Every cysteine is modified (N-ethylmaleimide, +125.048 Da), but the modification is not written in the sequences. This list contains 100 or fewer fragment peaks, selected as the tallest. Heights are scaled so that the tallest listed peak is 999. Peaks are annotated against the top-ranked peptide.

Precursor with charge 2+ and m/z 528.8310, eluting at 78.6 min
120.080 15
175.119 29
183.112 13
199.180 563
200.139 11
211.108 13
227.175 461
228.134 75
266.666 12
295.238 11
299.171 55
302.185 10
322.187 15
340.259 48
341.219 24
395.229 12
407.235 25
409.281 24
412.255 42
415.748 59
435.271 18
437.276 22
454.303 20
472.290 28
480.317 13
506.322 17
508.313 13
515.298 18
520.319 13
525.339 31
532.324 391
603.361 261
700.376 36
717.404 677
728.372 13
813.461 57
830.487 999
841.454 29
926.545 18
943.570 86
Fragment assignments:
y1	175.119
y2	322.187
y3	435.271
y4	532.324
y4^2+	266.666
y5	603.361
y5^2+	302.185
y6	717.404
y7	830.487
y7^2+	415.748
y8	943.570
y8^2+	472.290
b2	227.175
b3	340.259
b4	454.303
b5	525.339
y4-NH3	515.298
y6-NH3	700.376
y7-NH3	813.461
y7-NH3^2+	407.235
y8-NH3	926.545
b4-NH3	437.276
b5-NH3	508.313
a2	199.180
parent-NH3^2+	520.319
int(LN-CO)	200.139
int(LN)	228.134
int(LNA)	299.171
int(LLN)	341.219
int(LLNA)	412.255
Imm-F	120.080
Candidate peptides:
#1 LLLNAPLFR: 99%
Elemental formula: C51H85N13O11; Share of listed intensity explained: 97%; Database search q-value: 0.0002; Precursor neutral mass: 1055.647 Da

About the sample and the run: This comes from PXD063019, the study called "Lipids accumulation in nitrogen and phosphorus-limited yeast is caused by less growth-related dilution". The study's record names Yarrowia lipolytica and Rhodotorula toruloides. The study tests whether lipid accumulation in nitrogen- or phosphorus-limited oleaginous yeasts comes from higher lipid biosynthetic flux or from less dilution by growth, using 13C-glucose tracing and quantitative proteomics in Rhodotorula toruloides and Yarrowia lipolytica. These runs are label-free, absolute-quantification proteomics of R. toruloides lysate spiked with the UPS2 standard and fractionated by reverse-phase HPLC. Sample conditions: strain: IFO0880; material: cells; method: label-free data-dependent acquisition, Orbitrap Fusion Lumos. Proteolysis was carried out with trypsin. The data were collected using HCD fragmentation.